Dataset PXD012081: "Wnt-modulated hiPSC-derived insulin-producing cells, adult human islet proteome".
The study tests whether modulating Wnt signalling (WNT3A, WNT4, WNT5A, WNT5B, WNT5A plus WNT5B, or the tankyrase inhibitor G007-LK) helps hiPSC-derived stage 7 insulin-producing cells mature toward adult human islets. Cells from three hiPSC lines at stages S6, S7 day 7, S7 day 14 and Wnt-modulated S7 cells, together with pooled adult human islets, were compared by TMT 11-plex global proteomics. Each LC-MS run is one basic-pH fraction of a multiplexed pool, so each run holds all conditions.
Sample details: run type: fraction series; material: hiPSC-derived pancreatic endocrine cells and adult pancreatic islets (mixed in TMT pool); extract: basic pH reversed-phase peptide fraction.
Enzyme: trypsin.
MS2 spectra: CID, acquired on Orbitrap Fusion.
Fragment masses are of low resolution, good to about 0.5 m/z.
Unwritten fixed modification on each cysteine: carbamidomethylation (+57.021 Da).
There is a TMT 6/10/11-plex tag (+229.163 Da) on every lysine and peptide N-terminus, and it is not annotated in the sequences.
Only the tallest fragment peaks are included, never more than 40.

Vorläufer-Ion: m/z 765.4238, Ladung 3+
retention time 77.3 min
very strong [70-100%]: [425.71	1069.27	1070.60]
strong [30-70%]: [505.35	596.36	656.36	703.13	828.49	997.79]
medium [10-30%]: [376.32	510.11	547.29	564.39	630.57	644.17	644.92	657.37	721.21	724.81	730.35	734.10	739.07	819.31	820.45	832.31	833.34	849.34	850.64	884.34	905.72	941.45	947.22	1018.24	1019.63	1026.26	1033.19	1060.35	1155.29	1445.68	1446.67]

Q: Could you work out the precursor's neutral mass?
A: 2293.250 Da, calculated as (m/z − 1.00728) × 3.

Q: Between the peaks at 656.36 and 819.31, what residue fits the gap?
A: For a gap of 162.95, the match is tyrosine (Y), with residue mass 163.06.

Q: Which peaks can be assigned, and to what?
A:
- 596.36: y(6)+
- 849.34: y(8)+
- 425.71: y(8)++
- 884.34: y(16)++
- 941.45: y(17)++
- 997.79: y(18)++
- 656.36: b(4)+
- 819.31: b(5)+
- 947.22: b(6)+
- 630.57: b(9)++
- 1445.68: b(11)+
- 1060.35: b(18)++
- 832.31: y(8)-NH3+
- 657.37: b(4)+ isotope
- 833.34: y(8)-NH3+ isotope
- 1446.67: b(11)+ isotope

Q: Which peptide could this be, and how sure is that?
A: ALNQYQAQLGEPRPGLGPR - firm

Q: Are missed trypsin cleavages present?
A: Missed sites: 0.

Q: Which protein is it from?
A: Prolyl 3-hydroxylase 3 (P3H3, Q8IVL6), residues 355 to 373.